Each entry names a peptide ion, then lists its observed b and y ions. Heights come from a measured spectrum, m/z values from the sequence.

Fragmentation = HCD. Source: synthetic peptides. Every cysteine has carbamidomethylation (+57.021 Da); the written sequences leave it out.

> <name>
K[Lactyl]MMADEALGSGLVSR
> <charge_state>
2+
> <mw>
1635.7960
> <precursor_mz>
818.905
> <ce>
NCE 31
#mass/charge  I(rel)  Ion
175.12  13  y(1)
262.15  21  y(2)
332.16  100  b(2)
361.22  13  y(3)
463.20  70  b(3)
474.30  4  y(4)
531.32  17  y(5)
534.24  9  b(4)
553.75  1  b(10) 2+
582.26  1  b(11) 2+
587.81  1  y(12) 2+
618.36  15  y(6)
649.27  12  b(5)
675.38  100  y(7)
778.31  3  b(6)
788.46  53  y(8)
849.35  5  b(7)
859.50  55  y(9)
962.43  2  b(8)
988.54  50  y(10)
1019.45  1  b(9)
1103.57  72  y(11)
1163.51  1  b(11)
1174.61  74  y(12)
1276.59  1  b(12)
1305.65  97  y(13)
1436.69  17  y(14)
//

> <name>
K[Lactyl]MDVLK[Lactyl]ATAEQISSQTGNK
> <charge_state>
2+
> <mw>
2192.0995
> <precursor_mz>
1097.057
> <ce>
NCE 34
#mass/charge  I(rel)  Ion
147.11  10  y(1)
261.16  6  y(2)
318.18  9  y(3)
332.16  33  b(2)
419.22  23  y(4)
447.19  100  b(3)
546.26  19  b(4)
547.28  6  y(5)
634.32  24  y(6)
659.34  5  b(5)
721.35  47  y(7)
834.43  11  y(8)
962.49  10  y(9)
1091.53  8  y(10)
1162.57  16  y(11)
1263.62  22  y(12)
1334.65  21  y(13)
1534.77  13  y(14)
1647.85  6  y(15)
//

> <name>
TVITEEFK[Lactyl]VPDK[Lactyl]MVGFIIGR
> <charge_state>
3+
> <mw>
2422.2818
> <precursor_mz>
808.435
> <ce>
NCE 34
#mass/charge  I(rel)  Ion
175.12  59  y(1)
201.12  37  b(2)
232.14  18  y(2)
314.21  21  b(3)
605.38  10  y(5)
652.86  30  y(11) 2+
662.40  60  y(6)
761.47  48  y(7)
892.51  40  y(8)
1092.62  29  y(9)
1207.65  14  y(10)
1304.70  100  y(11)
1403.77  11  y(12)
//

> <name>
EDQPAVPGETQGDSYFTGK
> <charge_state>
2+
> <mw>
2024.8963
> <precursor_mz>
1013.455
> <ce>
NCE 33
#mass/charge  I(rel)  Ion
147.11  1  y(1)
204.13  5  y(2)
245.08  1  b(2)
305.18  6  y(3)
373.14  13  b(3)
452.25  3  y(4)
470.19  3  b(4)
541.23  11  b(5)
615.31  2  y(5)
640.29  7  b(6)
693.81  14  y(13) 2+
702.35  13  y(6)
743.35  2  y(14) 2+
817.37  2  y(7)
827.39  1  y(16) 2+
874.39  12  y(8)
1002.45  4  y(9)
1103.50  7  y(10)
1289.56  6  y(12)
1386.62  100  y(13)
1485.69  4  y(14)
1653.78  5  y(16)
//

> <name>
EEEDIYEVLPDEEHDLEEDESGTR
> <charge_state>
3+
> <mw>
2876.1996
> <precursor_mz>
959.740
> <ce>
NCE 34
#mass/charge  I(rel)  Ion
175.12  18  y(1)
259.09  27  b(2)
333.19  3  y(3)
388.14  8  b(3)
420.22  14  y(4)
503.16  19  b(4)
549.26  33  y(5)
616.25  3  b(5)
644.28  12  y(11) 2+
664.29  13  y(6)
708.80  5  y(12) 2+
773.32  10  y(13) 2+
793.33  21  y(7)
830.83  11  y(14) 2+
879.36  100  y(15) 2+
922.37  22  y(8)
935.90  26  y(16) 2+
985.43  5  y(17) 2+
1035.46  32  y(9)
1131.49  5  y(19) 2+
1150.49  46  y(10)
1287.54  33  y(11)
1416.59  12  y(12)
1545.63  8  y(13)
1660.66  9  y(14)
1757.71  41  y(15)
//

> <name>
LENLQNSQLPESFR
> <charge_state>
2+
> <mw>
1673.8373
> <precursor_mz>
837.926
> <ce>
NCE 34
#mass/charge  I(rel)  Ion
175.12  20  y(1)
243.13  26  b(2)
322.19  5  y(2)
357.18  43  b(3)
409.22  17  y(3)
470.26  7  b(4)
538.26  4  y(4)
539.27  2  y(9) 2+
598.32  2  b(5)
635.31  100  y(5)
712.36  2  b(6)
748.40  28  y(6)
781.38  2  y(13) 2+
799.39  2  b(7)
876.46  14  y(7)
927.45  1  b(8)
963.49  33  y(8)
1040.54  1  b(9)
1077.53  62  y(9)
1205.59  48  y(10)
1318.68  14  y(11)
1432.72  8  y(12)
//

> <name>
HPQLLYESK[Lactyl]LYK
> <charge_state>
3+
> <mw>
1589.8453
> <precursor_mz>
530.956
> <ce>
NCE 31
#mass/charge  I(rel)  Ion
147.11  100  y(1)
235.12  19  b(2)
238.63  1  b(4) 2+
295.18  1  b(5) 2+
310.18  16  y(2)
355.71  3  y(5) 2+
363.18  14  b(3)
423.26  4  y(3)
476.26  21  b(4)
484.75  2  b(8) 2+
589.35  19  b(5)
623.38  4  y(4)
641.35  2  b(10) 2+
678.87  2  y(10) 2+
710.41  21  y(5)
727.40  1  y(11) 2+
752.41  5  b(6)
839.45  13  y(6)
881.45  2  b(7)
1002.51  12  y(7)
1281.68  1  b(10)
//

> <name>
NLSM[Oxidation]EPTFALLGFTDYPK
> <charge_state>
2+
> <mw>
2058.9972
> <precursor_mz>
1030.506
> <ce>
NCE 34
#mass/charge  I(rel)  Ion
147.11  58  y(1)
228.13  66  b(2)
244.17  100  y(2)
315.17  10  b(3)
591.24  8  b(5)
623.30  41  y(5)
688.30  6  b(6)
789.34  9  b(7)
//

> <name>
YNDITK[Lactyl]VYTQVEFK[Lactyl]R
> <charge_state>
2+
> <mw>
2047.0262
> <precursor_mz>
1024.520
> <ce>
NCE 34
#mass/charge  I(rel)  Ion
175.12  24  y(1)
278.11  17  b(2)
375.24  6  y(2)
393.14  57  b(3)
506.22  4  b(4)
522.30  13  y(3)
607.27  4  b(5)
651.35  14  y(4)
750.41  11  y(5)
807.39  3  b(6)
878.47  12  y(6)
906.46  3  b(7)
979.52  39  y(7)
1142.58  100  y(8)
1241.65  60  y(9)
1441.77  33  y(10)
1542.82  41  y(11)
1655.90  6  y(12)
//

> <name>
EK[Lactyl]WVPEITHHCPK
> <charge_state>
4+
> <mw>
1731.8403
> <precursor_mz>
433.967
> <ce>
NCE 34
#mass/charge  I(rel)  Ion
147.11  53  y(1)
244.17  61  y(2)
330.17  100  b(2)
516.25  45  b(3)
615.31  8  b(4)
//

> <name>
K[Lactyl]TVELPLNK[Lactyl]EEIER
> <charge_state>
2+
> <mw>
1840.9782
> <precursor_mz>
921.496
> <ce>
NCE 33
#mass/charge  I(rel)  Ion
175.12  74  y(1)
302.17  20  b(2)
304.16  7  y(2)
401.24  9  b(3)
417.25  8  y(3)
530.28  12  b(4)
1199.63  100  y(9)
1312.71  10  y(10)
1441.75  11  y(11)
1540.82  11  y(12)
//

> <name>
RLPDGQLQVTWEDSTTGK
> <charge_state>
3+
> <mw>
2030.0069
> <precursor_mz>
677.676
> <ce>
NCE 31
#mass/charge  I(rel)  Ion
147.11  26  y(1)
204.13  10  y(2)
270.15  12  b(5) 2+
270.19  15  b(2)
305.18  11  y(3)
334.18  14  b(6) 2+
390.72  21  b(7) 2+
406.23  8  y(4)
454.75  13  b(8) 2+
462.21  5  y(8) 2+
482.27  18  b(4)
493.26  19  y(5)
504.29  19  b(9) 2+
512.73  2  y(9) 2+
539.29  42  b(5)
554.81  4  b(10) 2+
608.29  31  y(6)
667.35  100  b(6)
737.33  33  y(7)
780.44  25  b(7)
908.49  55  b(8)
923.41  40  y(8)
1007.56  8  b(9)
1024.46  66  y(9)
1108.61  6  b(10)
1123.53  19  y(10)
1251.59  5  y(11)
//

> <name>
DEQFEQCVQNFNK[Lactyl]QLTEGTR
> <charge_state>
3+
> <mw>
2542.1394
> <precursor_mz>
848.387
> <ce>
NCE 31
#mass/charge  I(rel)  Ion
175.12  43  y(1)
245.08  56  b(2)
276.17  19  y(2)
333.19  62  y(3)
338.68  2  y(6) 2+
373.14  71  b(3)
402.71  1  y(7) 2+
462.23  45  y(4)
502.77  8  y(8) 2+
520.20  27  b(4)
559.79  3  y(9) 2+
563.28  100  y(5)
649.25  29  b(5)
676.36  85  y(6)
690.35  1  y(11) 2+
754.38  12  y(12) 2+
777.30  11  b(6)
804.42  88  y(7)
1004.54  37  y(8)
1118.58  50  y(9)
1265.65  19  y(10)
1379.69  21  y(11)
1507.75  10  y(12)
1606.82  4  y(13)
//